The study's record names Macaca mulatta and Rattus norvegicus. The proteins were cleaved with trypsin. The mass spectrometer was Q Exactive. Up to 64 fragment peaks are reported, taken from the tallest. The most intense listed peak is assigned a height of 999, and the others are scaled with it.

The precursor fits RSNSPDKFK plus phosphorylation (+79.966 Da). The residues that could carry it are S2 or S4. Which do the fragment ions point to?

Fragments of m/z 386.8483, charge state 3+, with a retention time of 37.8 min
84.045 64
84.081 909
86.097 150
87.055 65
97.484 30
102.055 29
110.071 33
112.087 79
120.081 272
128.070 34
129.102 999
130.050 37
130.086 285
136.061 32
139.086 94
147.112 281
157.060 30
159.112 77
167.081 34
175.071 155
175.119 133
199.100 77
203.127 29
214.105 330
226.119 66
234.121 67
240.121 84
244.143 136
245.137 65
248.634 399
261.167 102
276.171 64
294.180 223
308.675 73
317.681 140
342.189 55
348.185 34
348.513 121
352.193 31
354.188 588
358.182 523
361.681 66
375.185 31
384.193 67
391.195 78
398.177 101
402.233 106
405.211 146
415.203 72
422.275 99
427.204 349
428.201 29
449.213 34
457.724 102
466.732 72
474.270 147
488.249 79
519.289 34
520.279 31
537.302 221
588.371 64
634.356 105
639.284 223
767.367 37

The modification must be on S4, not on S2, to fit b2 at 244.143 and b3 at 358.182. S4 carries the modification: RSNS(ph)PDKFK.

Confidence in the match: 99%
Peak assignments: 129.10 is y1-H2O, 84.08 is immonium K-NH3, 354.19 is prec-H3PO4+++, 358.18 is b3, 427.20 is b4-H3PO4, 214.11 is b4-H3PO4++, 130.09 is y1-NH3, 147.11 is y1, 120.08 is immonium F, 294.18 is y2, 639.28 is b6-H3PO4, 537.30 is y4, 317.68 is y5++, 244.14 is b2, 634.36 is y5, 457.72 is b8-H3PO4++, 422.28 is y3, 112.09 is immonium R-NH3, 488.25 is int(PDKF), 391.20 is int(DKF), 308.68 is y5-H2O++, 384.19 is b7-H3PO4++, 87.06 is immonium N, 276.17 is y2-H2O, 519.29 is y4-H2O, 352.19 is y6-H3PO4++, 520.28 is y4-NH3, 203.13 is y3-NH3++